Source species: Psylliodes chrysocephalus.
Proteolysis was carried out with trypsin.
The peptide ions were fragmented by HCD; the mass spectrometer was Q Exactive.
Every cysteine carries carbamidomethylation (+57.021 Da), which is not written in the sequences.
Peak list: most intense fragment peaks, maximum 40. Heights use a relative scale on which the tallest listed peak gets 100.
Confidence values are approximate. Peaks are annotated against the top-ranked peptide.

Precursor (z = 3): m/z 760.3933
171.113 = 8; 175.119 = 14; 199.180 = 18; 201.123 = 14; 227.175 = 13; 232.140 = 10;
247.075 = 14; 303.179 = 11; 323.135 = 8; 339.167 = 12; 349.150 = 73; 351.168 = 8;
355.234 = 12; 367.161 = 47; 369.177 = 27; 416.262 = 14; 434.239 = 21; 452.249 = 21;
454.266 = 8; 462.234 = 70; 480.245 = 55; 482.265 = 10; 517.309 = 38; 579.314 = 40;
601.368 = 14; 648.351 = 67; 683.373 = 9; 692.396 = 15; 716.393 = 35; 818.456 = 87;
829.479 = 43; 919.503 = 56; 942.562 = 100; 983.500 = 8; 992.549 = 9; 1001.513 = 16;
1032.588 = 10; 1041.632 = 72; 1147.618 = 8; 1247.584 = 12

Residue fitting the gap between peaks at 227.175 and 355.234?
A difference of 128.059 is observed; it matches glutamine (Q), residue mass 128.059.

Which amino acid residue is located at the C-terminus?
It is arginine (R).

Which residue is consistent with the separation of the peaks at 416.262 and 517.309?
Between the peaks lies a gap of 101.047, matching threonine (T), for which the residue mass is 101.048.

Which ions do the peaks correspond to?
175.12 is y1 | 303.18 is y2 | 416.26 is y3 | 517.31 is y4 | 648.35 is y5 | 818.46 is y7 | 919.50 is y8 | 1032.59 is y9 | 1147.62 is y10 | 227.18 is b2 | 355.23 is b3 | 1001.51 is b9 | 1247.58 is b11 | 983.50 is b9-H2O | 199.18 is a2

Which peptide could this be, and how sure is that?
ILQTTDSLEMDLTGIMTLQR
ID confidence: firm, 99%

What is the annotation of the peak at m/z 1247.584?
The peak at m/z 1247.584 is the ion b11, which here means the first 11 residues (ILQTTDSLEMD), charge 1+.